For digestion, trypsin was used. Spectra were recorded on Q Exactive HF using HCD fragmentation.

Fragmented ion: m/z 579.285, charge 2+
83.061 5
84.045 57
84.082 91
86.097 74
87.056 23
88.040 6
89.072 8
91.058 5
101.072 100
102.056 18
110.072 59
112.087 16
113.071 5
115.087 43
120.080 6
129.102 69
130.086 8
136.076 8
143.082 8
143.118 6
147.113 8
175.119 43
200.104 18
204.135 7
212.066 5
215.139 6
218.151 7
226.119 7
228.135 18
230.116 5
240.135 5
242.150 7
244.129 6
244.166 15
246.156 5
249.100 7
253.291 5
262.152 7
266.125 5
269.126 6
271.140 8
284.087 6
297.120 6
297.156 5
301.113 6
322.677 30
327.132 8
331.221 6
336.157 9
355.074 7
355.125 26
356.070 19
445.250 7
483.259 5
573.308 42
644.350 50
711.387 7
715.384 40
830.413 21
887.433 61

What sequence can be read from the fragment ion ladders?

The precursor, m/z 579.285 with charge state 2+, has neutral mass 1156.555 Da.

y series, reading in from the C-terminus, initial value water plus a proton (19.018):
y1 175.119: +156.101 = R
y2 246.156: +71.037 = A
y4 445.250: +199.094 = a gap consistent with A + Q
y 573.308: +128.058 = a gap consistent with Q, or A + G
y 644.350: +71.042 = A
y 715.384: +71.034 = A
y 830.413: +115.029 = D
y 887.433: +57.020 = G
Final y -> MH+: 270.13 = a gap consistent with N + R

b series | from N-terminus | start H+ (1.007):
b2 143.082: +142.075 = tentatively A + A
b3 271.140: +128.058 = Q

So far the sequence reads [142.075]QGDAA[128.058][199.094]AR, with masses in place of the unread parts.

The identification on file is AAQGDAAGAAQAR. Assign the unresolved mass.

Gap 142.075 -> AA (142.074)
Gap 128.058 -> GA (128.059)
Gap 199.094 -> AQ (199.096)
The peptide's calculated mass is 1156.558 Da.

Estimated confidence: firm
Assigned peaks: y1 = 175.12, y2 = 246.16, y4 = 445.25, y6 = 573.31, y7 = 644.35, y7^2 = 322.68, y8 = 715.38, y9 = 830.41, y10 = 887.43, b2 = 143.08, b3 = 271.14, a2 = 115.09, internal-AAG = 200.10, internal-QGD = 301.11, imm. Q-17 = 84.05, imm. D = 88.04, imm. Q = 101.07, imm. R-17 = 112.09